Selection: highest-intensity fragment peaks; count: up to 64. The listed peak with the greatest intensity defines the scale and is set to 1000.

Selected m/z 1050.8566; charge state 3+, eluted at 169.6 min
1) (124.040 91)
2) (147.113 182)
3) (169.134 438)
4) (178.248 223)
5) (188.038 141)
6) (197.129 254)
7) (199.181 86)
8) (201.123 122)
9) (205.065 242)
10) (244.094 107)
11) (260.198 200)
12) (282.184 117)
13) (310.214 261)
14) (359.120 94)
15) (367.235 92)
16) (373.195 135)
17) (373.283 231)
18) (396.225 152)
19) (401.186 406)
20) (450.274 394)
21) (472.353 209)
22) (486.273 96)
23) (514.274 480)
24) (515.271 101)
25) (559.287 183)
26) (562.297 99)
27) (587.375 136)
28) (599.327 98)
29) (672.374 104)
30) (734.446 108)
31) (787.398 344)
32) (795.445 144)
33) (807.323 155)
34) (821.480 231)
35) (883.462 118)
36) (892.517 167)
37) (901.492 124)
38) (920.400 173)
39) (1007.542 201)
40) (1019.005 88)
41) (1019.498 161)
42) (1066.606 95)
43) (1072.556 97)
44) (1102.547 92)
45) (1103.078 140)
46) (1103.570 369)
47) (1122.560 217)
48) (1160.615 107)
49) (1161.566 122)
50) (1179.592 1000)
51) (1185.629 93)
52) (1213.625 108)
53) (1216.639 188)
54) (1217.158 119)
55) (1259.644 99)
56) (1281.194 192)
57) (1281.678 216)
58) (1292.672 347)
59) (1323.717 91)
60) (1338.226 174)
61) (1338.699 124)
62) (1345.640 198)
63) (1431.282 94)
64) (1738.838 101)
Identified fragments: 147.11 [y1 +K], 260.20 [y2 +I], 373.28 [y3 +L], 472.35 [y4 +V], 587.38 [y5 +D], 734.45 [y6 +F], 821.48 [y7 +S], 892.52 [y8 +A], 1007.54 [y9 +D], 1122.56 [y10 +D], 1179.59 [y11 +G], 1292.67 [y12 +L], 205.07 [b2 +GM[+15.9949]], 401.19 [b4 +PV], 514.27 [b5 +L], 795.45 [b8 +PAL], 1072.56 [b10 +NY], 1185.63 [b11 +L], 450.27 [b5-CH4SO], 486.27 [a5], 169.13 [int(PV-CO)], 197.13 [int(PV)], 201.12 [int(LS)], 244.09 [int(NE)], 282.18 [int(LPA)], 310.21 [int(PVL)], 359.12 [int(DNE)], 396.23 [int(PALN)], 559.29 [int(PALNY)], 672.37 [int(PALNYL)]
ID: GM[+15.9949]PVLPALNYLDLSDNELGDDASFDVLIK (firm, 99%)
Backbone bonds with an ion: 18 of 28 | From protein: Acidic leucine-rich nuclear phosphoprotein 32-related protein 2 (T19H12.2, O01615) | Protein positions: 55-83 | Species: Caenorhabditis elegans | Neutral mass: 3149.548 Da | Order taken from the database: G1-M2, P3-V4, P6-L8, N9-Y10, D12-E17

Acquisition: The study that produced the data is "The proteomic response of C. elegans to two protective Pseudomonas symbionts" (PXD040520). The sample is from Caenorhabditis elegans. Sample details: material: whole body; genotype: wild type; treatment: Pseudomonas lurida MYb11; time: 12 h post L4 (young adult); medium: peptone-free medium plates. Proteins were cut into peptides with trypsin. The instrument in this experiment was Orbitrap Fusion Lumos; ions were fragmented by HCD.